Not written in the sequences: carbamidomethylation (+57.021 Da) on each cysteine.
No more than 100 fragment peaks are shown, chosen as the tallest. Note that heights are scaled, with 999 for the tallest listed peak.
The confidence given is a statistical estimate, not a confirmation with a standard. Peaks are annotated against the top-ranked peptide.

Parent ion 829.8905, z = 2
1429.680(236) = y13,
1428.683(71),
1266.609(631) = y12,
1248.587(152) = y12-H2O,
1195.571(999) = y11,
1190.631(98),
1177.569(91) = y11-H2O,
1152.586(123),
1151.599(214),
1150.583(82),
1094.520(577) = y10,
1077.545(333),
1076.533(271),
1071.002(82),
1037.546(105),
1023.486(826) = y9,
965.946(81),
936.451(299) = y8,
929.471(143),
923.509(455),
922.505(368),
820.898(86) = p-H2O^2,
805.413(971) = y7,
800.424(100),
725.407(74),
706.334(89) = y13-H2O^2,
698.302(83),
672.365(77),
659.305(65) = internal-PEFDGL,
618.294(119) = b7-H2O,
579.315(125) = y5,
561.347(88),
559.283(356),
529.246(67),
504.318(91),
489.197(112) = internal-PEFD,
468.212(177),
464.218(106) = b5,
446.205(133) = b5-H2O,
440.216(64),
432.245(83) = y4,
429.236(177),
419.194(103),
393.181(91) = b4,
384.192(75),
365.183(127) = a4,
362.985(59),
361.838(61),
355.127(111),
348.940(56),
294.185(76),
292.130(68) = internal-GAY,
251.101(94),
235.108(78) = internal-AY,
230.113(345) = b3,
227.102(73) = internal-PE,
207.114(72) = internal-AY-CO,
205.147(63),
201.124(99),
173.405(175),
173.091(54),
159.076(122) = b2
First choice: TGAYATASMPEFDGLK (prob. 0.99)
Molecular formula: C73H111N17O25S | Monoisotopic mass: 1657.7658 Da | Precursor error: +0.4 ppm | Backbone bonds with an ion: 10 of 15 | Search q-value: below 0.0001 | Protein match: Leucine-specific-binding protein (livK, A0A0D8FQH3) | Peptide ends: one end was not made by the enzyme

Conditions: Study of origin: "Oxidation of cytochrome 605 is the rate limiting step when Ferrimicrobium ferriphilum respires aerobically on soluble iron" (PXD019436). The biological source of the sample is Ferrimicrobium acidiphilum DSM 19497. Experimental condition: strain: DSM 19497; material: cells. The digesting enzyme was trypsin. Spectra from Orbitrap Fusion, fragmentation method HCD.